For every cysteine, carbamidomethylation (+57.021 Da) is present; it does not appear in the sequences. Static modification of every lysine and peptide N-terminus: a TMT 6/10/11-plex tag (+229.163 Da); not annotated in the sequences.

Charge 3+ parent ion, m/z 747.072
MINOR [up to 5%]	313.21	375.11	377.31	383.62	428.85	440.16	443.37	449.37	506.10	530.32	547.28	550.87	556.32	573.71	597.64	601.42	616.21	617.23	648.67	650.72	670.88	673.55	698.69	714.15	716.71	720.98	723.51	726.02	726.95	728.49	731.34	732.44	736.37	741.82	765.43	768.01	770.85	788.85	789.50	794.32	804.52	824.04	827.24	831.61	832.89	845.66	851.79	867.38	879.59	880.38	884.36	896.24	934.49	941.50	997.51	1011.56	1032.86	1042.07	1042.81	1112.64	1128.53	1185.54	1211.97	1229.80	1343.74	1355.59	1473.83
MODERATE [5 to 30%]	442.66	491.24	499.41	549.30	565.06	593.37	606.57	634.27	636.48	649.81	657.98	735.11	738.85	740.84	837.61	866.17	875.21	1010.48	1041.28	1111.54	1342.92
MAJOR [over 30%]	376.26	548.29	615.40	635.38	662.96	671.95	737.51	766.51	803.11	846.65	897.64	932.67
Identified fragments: 376.26 is y1, 491.24 is y2, 548.29 is y3, 635.38 is y4, 766.51 is y5, 1010.48 is y7, 1111.54 is y8, 884.36 is b5, 997.51 is b6, 1128.53 is b7, 565.06 is b7^2, 1229.80 is b8, 615.40 is b8^2, 671.95 is b9^2, 1473.83 is b10, 737.51 is b10^2, 803.11 is b11^2, 846.65 is b12^2, 875.21 is b13^2, 932.67 is b14^2, 606.57 is b8-18^2, 662.96 is b9-18^2, 728.49 is b10-18^2, 837.61 is b12-18^2, 866.17 is b13-18^2, 377.31 is y1+i, 549.30 is y3+i, 636.48 is y4+i, 1011.56 is y7+i, 1112.64 is y8+i
Assignment: RLQQELMTLMMSGDK - 99%
Chemical formula: C89[13C]8H169N23[15N]2O28S3 | Explained intensity: 78% | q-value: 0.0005 | Precursor neutral mass: 2238.194 Da | Stretches of unproven order: R1-E5

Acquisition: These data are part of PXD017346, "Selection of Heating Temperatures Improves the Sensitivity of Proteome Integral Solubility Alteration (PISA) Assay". Species: Homo sapiens. Experimental condition: material: cell line lysate. Proteins were proteolysed with trypsin. MS/MS on Orbitrap Fusion, fragmentation by CID. Fragment m/z values are accurate only to about 0.5.